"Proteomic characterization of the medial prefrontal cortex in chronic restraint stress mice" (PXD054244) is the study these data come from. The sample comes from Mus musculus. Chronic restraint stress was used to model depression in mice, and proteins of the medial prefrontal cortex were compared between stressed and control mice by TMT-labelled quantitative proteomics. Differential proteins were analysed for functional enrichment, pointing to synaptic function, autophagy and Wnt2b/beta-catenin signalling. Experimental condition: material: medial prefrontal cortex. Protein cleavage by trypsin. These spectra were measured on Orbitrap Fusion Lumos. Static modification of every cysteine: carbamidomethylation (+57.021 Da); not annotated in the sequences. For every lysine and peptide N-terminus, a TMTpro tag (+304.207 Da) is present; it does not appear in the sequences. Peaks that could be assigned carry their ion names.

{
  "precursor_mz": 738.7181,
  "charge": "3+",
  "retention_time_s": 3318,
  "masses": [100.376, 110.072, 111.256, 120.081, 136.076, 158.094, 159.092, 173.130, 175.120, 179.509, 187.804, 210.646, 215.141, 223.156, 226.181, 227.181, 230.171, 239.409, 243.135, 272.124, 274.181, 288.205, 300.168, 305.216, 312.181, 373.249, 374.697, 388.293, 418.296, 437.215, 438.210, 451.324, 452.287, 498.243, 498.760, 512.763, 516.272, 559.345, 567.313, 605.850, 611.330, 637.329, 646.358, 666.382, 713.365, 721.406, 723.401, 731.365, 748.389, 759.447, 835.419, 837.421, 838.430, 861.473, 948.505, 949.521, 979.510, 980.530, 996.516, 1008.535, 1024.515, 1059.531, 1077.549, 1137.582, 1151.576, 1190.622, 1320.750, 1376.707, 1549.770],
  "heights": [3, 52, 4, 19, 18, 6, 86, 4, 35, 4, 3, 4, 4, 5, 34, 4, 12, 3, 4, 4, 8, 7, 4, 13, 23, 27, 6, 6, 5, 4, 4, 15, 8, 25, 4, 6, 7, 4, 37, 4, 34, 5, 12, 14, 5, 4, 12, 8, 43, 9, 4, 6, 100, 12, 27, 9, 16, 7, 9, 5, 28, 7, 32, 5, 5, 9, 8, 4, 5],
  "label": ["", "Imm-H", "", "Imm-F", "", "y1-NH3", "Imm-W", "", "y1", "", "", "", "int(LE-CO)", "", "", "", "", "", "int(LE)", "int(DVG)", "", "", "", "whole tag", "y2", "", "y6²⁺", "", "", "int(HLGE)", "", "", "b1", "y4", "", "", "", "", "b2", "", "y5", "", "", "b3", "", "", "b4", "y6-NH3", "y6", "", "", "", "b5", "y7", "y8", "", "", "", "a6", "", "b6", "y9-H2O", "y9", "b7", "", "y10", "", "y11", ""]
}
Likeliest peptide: FDVGDWLESIHLGEHR
ID confidence: almost certain
Monoisotopic mass: 2213.1190 Da
Precursor mass error: +6.1 ppm
Bonds covered: 14 of 15